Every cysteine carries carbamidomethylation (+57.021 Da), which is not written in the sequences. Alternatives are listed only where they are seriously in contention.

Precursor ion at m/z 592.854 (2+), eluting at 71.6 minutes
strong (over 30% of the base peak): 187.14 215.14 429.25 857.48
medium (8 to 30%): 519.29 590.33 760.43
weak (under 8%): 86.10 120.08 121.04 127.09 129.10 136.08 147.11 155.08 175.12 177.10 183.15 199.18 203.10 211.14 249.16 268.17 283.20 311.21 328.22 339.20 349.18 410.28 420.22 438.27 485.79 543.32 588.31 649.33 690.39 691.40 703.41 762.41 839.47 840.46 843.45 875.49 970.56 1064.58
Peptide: TLIPGLAVASSR
Chance of being right: 99%
Competing matches: none
Formula: C52H93N15O16
Calculated mass: 1183.6925 Da
Bonds covered: 9 of 11
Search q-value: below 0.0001
Neutral mass: 1183.693 Da
Identified fragments: 86.10 is immonium L/I; 127.09 is internal-PG-CO; 155.08 is internal-PG; 175.12 is y1; 183.15 is internal-IP-CO; 187.14 is a2; 211.14 is internal-IP; 215.14 is b2; 268.17 is internal-IPG; 328.22 is b3; 339.20 is internal-PGLA; 349.18 is y3; 420.22 is y4; 429.25 is y9²⁺; 438.27 is internal-PGLAV; 485.79 is y10²⁺; 519.29 is y5; 590.33 is y6; 703.41 is y7; 760.43 is y8; 839.47 is y9-H2O; 840.46 is y9-NH3; 857.48 is y9; 970.56 is y10

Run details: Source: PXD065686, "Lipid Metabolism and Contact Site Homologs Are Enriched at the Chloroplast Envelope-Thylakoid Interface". Sample: Lathyrus oleraceus. Recorded for this sample: material: chloroplast membrane fraction; extract: sucrose gradient membrane fraction, in-gel tryptic digest. For digestion, trypsin was used. Tandem mass spectra were obtained on Orbitrap Eclipse.